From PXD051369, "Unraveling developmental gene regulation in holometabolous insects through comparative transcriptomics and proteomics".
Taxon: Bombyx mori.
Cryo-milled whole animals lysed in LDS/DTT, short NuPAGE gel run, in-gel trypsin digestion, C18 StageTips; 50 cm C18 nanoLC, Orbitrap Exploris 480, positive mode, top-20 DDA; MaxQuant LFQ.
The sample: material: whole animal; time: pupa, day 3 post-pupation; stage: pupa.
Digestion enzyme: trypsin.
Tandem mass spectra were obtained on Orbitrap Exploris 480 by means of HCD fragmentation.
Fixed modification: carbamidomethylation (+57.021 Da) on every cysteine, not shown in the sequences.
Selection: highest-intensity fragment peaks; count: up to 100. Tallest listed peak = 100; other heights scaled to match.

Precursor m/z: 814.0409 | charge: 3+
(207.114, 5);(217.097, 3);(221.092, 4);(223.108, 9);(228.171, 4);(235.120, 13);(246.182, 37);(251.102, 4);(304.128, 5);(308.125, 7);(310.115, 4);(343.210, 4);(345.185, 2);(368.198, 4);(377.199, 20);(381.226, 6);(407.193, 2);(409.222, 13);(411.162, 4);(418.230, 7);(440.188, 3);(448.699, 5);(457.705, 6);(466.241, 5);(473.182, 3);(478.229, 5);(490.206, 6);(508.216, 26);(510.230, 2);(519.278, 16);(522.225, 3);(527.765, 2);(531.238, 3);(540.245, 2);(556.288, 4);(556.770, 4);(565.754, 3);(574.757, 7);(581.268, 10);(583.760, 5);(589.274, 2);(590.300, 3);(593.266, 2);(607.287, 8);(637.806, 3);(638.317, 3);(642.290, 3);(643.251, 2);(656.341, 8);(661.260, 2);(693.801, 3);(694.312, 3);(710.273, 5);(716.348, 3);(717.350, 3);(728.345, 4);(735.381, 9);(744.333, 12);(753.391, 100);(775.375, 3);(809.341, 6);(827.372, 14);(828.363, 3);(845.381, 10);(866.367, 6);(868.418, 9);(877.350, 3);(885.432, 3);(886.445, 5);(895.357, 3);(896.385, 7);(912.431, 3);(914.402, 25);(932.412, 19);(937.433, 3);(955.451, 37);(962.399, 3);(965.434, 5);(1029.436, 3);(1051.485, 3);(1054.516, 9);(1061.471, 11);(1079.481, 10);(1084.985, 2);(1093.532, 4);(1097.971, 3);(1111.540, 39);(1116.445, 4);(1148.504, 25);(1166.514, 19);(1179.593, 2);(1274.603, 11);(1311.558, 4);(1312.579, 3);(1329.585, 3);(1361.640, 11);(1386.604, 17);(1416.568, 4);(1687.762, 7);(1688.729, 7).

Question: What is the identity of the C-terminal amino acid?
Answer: Lysine (K).

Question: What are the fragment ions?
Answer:
y2	246.182
y4	418.230
y5	519.278
y6	656.341
y7	753.391
y7(2+)	377.199
y8	868.418
y9	955.451
y9(2+)	478.229
y10	1054.516
y10(2+)	527.765
y11	1111.540
y12	1274.603
y12(2+)	637.806
y13	1361.640
y20(2+)	1084.985
b4	409.222
b5	466.241
b6	581.268
b7	744.333
b8	845.381
b9	932.412
b10	1079.481
b10(2+)	540.245
b11	1166.514
b11(2+)	583.760
b12	1329.585
b13	1386.604
b13(2+)	693.801
b21(2+)	1097.971
y2-18	228.171
y7-18	735.381
y7-18(2+)	368.198
y9-18	937.433
y11-18	1093.532
b8-18	827.372
b9-18	914.402
b9-18(2+)	457.705
b10-18	1061.471
b10-18(2+)	531.238
b11-18	1148.504
b11-18(2+)	574.757
b12-18	1311.558
a4	381.226
a10	1051.485
int. YG	221.092
int. SY-28	223.108
int. PH	235.120
int. SY	251.102
int. SYG	308.125
int. HGD	310.115
int. SYGV	407.193
int. HTGD	411.162
int. HGDY	473.182
int. PHTGD	508.216
int. PHTGDV	607.287

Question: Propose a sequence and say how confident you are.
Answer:
#1 SAIHGDYTSFSYGVSDPHTGDVK (0.99)

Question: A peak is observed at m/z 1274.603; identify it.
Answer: You are looking at y12 at m/z 1274.603, which corresponds to the last 12 residues (YGVSDPHTGDVK), charge 1+.

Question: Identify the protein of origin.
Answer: Putative cuticle protein (BmorCPR63, C0H6Q5), residues 18 to 40.